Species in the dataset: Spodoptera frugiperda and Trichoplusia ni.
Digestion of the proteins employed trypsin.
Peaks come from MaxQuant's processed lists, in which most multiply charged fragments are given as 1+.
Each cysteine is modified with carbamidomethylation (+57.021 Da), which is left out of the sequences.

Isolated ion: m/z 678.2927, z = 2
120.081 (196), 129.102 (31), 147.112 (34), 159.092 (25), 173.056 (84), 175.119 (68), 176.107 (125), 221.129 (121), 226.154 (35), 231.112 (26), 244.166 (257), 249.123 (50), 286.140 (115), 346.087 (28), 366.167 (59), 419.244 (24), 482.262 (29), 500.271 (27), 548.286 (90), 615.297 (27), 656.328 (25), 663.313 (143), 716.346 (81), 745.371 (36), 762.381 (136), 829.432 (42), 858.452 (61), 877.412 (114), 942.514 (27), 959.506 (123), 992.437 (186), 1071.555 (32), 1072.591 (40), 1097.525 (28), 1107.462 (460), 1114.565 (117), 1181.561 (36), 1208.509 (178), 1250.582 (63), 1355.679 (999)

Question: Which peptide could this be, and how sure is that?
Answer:
#1 FTDDDVDEMLR (confidence 0.99)

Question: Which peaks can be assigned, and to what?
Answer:
- 120.081: imm. F
- 175.119: y1
- 221.129: a2
- 231.112: b2-H2O
- 249.123: b2
- 346.087: internal-DDD
- 419.244: y3
- 548.286: y4
- 663.313: y5
- 762.381: y6
- 877.412: y7
- 992.437: y8
- 1107.462: y9
- 1208.509: y10

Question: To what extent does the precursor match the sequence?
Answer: From the calculated m/z, 678.2928, an error of -0.2 ppm follows.

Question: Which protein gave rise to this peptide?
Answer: Myosin regulatory light chain sqh (LOC118274584, A0A2H1W6X1, Spodoptera frugiperda), residues 136 to 146.

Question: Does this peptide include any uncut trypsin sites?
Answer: No missed sites.